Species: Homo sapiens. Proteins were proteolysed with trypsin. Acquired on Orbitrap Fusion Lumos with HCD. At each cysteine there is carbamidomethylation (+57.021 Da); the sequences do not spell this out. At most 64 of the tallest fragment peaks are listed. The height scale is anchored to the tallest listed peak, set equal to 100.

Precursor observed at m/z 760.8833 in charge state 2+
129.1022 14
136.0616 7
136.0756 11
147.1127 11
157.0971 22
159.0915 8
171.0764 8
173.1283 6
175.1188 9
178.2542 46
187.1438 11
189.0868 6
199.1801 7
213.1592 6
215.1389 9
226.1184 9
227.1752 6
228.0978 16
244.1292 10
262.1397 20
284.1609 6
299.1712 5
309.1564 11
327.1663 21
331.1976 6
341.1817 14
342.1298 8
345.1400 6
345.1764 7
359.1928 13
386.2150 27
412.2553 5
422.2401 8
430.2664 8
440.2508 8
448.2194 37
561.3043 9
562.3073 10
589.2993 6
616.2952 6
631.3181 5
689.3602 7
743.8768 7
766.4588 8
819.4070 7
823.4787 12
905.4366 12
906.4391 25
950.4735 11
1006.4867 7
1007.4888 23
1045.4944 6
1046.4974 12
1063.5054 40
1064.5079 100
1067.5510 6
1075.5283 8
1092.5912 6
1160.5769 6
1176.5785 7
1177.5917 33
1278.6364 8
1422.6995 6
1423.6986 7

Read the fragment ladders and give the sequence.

Taking the precursor at m/z 760.8833 with its charge of 2+, we get a neutral mass of 1519.752 Da.

y series, read from the C-terminus, starting from water plus a proton (19.018):
y1 147.1127: +128.0949 = K
y2 262.1397: +115.0270 = D
y3 448.2194: +186.0797 = W
y4 561.3043: +113.0849 = L/I
y5 689.3602: +128.0559 = Q
y7 905.4366: +216.0764 = a gap consistent with D + T, or E + S
y8 1006.4867: +101.0501 = T
y9 1063.5054: +57.0187 = G
y10 1176.5785: +113.0731 = L/I
Last y -> MH+ (whole peptide): 344.18 = a gap that this step does not resolve

b series, read from the N-terminus, beginning at a proton (1.007):
b? 157.0971: +156.0898 = a gap consistent with R, or G + V
b? 244.1292: +87.0321 = S
b? 345.1764: +101.0472 = T

The steps fix {156.0898}STLGT{216.0764}QLWDK, where a mass stands for residues that they leave open. I and L are not distinguished.

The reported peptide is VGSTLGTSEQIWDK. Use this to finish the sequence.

- VG: calculated 156.090, observed 156.0898
- SE: calculated 216.075, observed 216.0764
The whole peptide comes to 1519.752 Da, against 1519.752 measured.

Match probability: 99%
Annotation: a2 = 129.1022, y1 = 147.1127, b2 = 157.0971, immonium W = 159.0915, b3-H2O = 226.1184, b3 = 244.1292, y2 = 262.1397, b4-H2O = 327.1663, int SEQ = 345.1400, b4 = 345.1764, int GSTL = 359.1928, b5-H2O = 440.2508, y3 = 448.2194, y4 = 561.3043, y5 = 689.3602, y7 = 905.4366, y8 = 1006.4867, y9-H2O = 1045.4944, y9 = 1063.5054, y10 = 1176.5785